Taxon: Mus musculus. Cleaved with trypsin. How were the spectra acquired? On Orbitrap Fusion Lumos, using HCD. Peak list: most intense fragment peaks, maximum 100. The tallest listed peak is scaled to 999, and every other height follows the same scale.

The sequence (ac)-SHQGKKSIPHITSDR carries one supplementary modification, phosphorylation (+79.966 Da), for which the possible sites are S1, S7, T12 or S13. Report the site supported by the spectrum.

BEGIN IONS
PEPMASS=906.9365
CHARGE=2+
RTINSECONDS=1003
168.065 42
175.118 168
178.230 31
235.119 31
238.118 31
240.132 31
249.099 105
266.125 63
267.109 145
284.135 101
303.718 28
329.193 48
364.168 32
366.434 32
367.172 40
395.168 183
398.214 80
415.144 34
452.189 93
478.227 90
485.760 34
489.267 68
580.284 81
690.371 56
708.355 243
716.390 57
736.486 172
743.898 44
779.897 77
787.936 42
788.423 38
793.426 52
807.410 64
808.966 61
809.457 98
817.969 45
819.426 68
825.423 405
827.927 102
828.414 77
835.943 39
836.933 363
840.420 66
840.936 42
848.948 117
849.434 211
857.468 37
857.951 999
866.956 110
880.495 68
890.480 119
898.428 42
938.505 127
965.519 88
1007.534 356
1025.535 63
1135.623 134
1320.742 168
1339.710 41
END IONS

Assigned site S7: (ac)-SHQGKKS(ph)IPHITSDR. For y_4 at 478.227, y_7 at 825.423 and y_8 at 938.505, S7 gives a match and placement on T12 gives none. Modification at S7 explains b_2 at 267.109, b_3 at 395.168 and b_4 at 452.189; modification at S1 does not. What is seen for y_4 at 478.227, y_7 at 825.423 and y_8 at 938.505 fits S7 and does not fit S13.

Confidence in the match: fairly confident, 90%
Matched peaks:
857.951	precursor-H3PO4++
825.423	y_7
1007.534	y_9-H3PO4
395.168	b_3
175.118	y_1
1320.742	y_12-H3PO4
267.109	b_2
1135.623	y_10-H3PO4
938.505	y_8
890.480	b_8-H3PO4
249.099	b_2-H2O
452.189	b_4
478.227	y_4
580.284	b_5
807.410	y_7-H2O
266.125	internal-HQ
690.371	b_6-H2O
793.426	y_14-H3PO4++
898.428	precursor-NH3++
367.172	a_3
235.119	internal-PH